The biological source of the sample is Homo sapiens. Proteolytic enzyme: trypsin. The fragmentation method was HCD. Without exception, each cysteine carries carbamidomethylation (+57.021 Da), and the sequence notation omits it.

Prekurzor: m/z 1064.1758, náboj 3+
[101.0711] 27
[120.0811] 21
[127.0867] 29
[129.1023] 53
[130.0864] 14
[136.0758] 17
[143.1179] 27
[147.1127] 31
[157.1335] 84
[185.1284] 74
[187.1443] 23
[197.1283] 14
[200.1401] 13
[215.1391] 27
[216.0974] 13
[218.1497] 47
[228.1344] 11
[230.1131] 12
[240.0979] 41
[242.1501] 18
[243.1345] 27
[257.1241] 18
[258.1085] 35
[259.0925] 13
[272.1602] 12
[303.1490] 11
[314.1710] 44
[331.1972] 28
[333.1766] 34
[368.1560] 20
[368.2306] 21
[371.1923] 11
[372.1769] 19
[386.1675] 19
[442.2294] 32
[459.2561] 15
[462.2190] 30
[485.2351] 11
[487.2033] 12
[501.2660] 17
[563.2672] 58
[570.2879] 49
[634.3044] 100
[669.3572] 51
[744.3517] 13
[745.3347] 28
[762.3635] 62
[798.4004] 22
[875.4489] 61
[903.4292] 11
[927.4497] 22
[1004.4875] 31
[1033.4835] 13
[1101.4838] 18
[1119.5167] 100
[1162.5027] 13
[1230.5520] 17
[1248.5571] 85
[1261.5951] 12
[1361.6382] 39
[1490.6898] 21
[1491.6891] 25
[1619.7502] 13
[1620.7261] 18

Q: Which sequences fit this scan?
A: ALEQQVEEMK[Carbamyl]TQLEELEDELQATEDAK (99%)

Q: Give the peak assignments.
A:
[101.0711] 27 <imm(Q)>
[120.0811] 21 <unknown>
[127.0867] 29 <unknown>
[129.1023] 53 <y1-H2O>
[130.0864] 14 <y1-NH3>
[136.0758] 17 <unknown>
[143.1179] 27 <unknown>
[147.1127] 31 <y1>
[157.1335] 84 <a2>
[185.1284] 74 <b2>
[187.1443] 23 <unknown>
[197.1283] 14 <unknown>
[200.1401] 13 <y2-H2O>
[215.1391] 27 <LE-CO internal>
[216.0974] 13 <unknown>
[218.1497] 47 <y2>
[228.1344] 11 <QV internal>
[230.1131] 12 <TQ internal>
[240.0979] 41 <EQ-H2O internal>
[242.1501] 18 <QL internal>
[243.1345] 27 <LE internal>
[257.1241] 18 <QQ internal>
[258.1085] 35 <EQ internal>
[259.0925] 13 <EE internal>
[272.1602] 12 <unknown>
[303.1490] 11 <MK[Carbamyl] internal>
[314.1710] 44 <b3>
[331.1972] 28 <unknown>
[333.1766] 34 <y3>
[368.1560] 20 <EQQ-H2O internal>
[368.2306] 21 <unknown>
[371.1923] 11 <LEQ internal>
[372.1769] 19 <LEE internal>
[386.1675] 19 <EQQ internal>
[442.2294] 32 <b4>
[459.2561] 15 <unknown>
[462.2190] 30 <y4>
[485.2351] 11 <EQQV internal>
[487.2033] 12 <ELED internal>
[501.2660] 17 <unknown>
[563.2672] 58 <y5>
[570.2879] 49 <b5>
[634.3044] 100 <y6>
[669.3572] 51 <b6>
[744.3517] 13 <y7-H2O>
[745.3347] 28 <y7-NH3>
[762.3635] 62 <y7>
[798.4004] 22 <b7>
[875.4489] 61 <y8>
[903.4292] 11 <unknown>
[927.4497] 22 <b8>
[1004.4875] 31 <y9>
[1033.4835] 13 <unknown>
[1101.4838] 18 <unknown>
[1119.5167] 100 <y10>
[1162.5027] 13 <unknown>
[1230.5520] 17 <y11-H2O>
[1248.5571] 85 <y11>
[1261.5951] 12 <unknown>
[1361.6382] 39 <y12>
[1490.6898] 21 <y13>
[1491.6891] 25 <y13 M+1>
[1619.7502] 13 <unknown>
[1620.7261] 18 <unknown>

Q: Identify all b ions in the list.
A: b2, b3, b4, b5, b6, b7 and b8.